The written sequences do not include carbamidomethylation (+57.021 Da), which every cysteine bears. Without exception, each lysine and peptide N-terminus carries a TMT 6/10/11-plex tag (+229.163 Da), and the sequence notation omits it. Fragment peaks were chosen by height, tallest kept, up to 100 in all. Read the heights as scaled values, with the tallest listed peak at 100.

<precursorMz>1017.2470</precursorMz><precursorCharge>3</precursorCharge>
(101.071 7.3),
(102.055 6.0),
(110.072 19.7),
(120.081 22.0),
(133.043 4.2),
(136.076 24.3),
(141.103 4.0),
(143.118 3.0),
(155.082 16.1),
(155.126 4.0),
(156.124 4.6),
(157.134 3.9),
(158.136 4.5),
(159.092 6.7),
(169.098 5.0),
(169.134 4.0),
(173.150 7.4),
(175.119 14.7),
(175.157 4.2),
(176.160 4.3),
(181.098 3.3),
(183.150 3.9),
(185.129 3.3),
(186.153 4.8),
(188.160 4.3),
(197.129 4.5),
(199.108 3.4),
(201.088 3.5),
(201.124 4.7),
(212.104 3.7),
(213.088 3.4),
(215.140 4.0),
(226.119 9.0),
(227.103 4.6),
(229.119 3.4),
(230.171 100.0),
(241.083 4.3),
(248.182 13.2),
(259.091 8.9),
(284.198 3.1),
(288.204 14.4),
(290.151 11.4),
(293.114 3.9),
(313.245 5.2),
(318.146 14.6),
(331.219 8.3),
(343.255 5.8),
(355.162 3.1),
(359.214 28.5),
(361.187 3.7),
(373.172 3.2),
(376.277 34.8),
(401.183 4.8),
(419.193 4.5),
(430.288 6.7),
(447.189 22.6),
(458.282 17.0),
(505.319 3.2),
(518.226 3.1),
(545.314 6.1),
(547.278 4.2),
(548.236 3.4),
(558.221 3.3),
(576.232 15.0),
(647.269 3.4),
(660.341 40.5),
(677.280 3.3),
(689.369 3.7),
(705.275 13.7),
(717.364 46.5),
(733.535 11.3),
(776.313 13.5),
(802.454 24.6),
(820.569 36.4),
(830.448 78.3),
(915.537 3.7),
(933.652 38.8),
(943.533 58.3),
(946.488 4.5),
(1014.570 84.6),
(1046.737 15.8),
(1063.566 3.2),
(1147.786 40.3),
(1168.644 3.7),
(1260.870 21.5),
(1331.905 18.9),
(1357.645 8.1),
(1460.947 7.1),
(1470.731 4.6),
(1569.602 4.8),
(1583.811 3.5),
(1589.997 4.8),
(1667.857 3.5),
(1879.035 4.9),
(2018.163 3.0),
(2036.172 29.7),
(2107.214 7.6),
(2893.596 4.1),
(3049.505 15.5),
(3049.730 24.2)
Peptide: EVSDGIIAPGYEEEALTILSKK
Confidence in the match: 99%
Elemental formula: C129[13C]12H232N27[15N]3O43 | Calculated monoisotopic mass: 3048.7203 Da | Precursor error: -0.4 ppm | Explained intensity: 76% | Protein match: Bifunctional purine biosynthesis protein ATIC (ATIC, P31939) | Location: 336-357 | Neutral mass: 3048.719 Da | Residues the ladder does not order: P9-G10, Y11-E12
Peak identities:
imm(E) 102.055
imm(Y) 136.076
internal AP-CO 141.103
internal PG 155.082
internal IA-CO 157.134
internal AP 169.098
internal IA 185.129
internal LT-H2O 197.129
internal EA 201.088
internal LS 201.124
internal LT 215.140
internal APG 226.119
whole tag 230.171
internal EE-H2O 241.083
internal EE 259.091
internal GII 284.198
internal YE 293.114
internal PGY 318.146
a(1) 331.219
b(1) 359.214
internal SDGI 373.172
y(1) 376.277
a(2) 430.288
internal PGYE 447.189
b(2) 458.282
b(3) 545.314
internal PGYEE 576.232
b(4) 660.341
a(5) 689.369
internal PGYEEE 705.275
b(5) 717.364
y(2) 733.535
a(6) 802.454
y(3) 820.569
b(6) 830.448
a(7) 915.537
y(4) 933.652
b(7) 943.533
b(8) 1014.570
y(5) 1046.737
y(6) 1147.786
b(10) 1168.644
y(7) 1260.870
y(8) 1331.905
y(9) 1460.947
y(10) 1589.997
y(14)-H2O 2018.163
y(14) 2036.172
y(15) 2107.214
parent 3049.730

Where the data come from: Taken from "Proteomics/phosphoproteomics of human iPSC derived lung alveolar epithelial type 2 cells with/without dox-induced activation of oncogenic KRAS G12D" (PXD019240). Species sampled: Homo sapiens. Sample details: strain: iPSC line with NKX2-1 GFP and SFTPC tdTomato reporters; material: iPSC-derived alveolar epithelial type 2 cells; genotype: doxycycline-inducible KRAS G12D in AAVS1; extract: whole proteome; tmt mix: doxycycline vs vehicle. Enzyme used for proteolysis: trypsin. Mass spectrometer used: Q Exactive HF-X. Peaks come from MaxQuant's processed lists, in which most multiply charged fragments are given as 1+.